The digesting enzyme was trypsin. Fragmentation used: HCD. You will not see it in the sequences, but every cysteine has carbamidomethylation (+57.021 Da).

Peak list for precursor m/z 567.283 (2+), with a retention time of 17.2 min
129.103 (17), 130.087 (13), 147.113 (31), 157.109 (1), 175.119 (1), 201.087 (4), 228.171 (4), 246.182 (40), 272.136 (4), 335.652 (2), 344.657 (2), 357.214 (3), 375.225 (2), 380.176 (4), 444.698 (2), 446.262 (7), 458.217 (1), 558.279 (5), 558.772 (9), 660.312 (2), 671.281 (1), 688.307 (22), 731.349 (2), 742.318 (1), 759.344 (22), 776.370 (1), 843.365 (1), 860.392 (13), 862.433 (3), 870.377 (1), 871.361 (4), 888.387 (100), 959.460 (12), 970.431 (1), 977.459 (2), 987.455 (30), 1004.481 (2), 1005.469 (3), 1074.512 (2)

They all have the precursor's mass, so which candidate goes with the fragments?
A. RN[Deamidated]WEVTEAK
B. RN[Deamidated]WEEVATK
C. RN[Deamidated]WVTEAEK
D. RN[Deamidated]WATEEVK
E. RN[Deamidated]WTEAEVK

Option E, RN[Deamidated]WTEAEVK.

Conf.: 0.99
Annotated peaks: y1-H2O = 129.103, y1-NH3 = 130.087, y1 = 147.113, int(EA) = 201.087, y2-H2O = 228.171, y2 = 246.182, b2 = 272.136, b5-H2O++ = 335.652, b5++ = 344.657, y3-H2O = 357.214, y3 = 375.225, b6++ = 380.176, b7++ = 444.698, y4 = 446.262, b3 = 458.217, precursor-H2O++ = 558.279, precursor-NH3++ = 558.772, a5 = 660.312, b5-NH3 = 671.281, b5 = 688.307, a6 = 731.349, b6-NH3 = 742.318, b6 = 759.344, a7 = 860.392, y7 = 862.433, b7-H2O = 870.377, b7-NH3 = 871.361, b7 = 888.387, a8 = 959.460, b8-NH3 = 970.431, y8 = 977.459, b8 = 987.455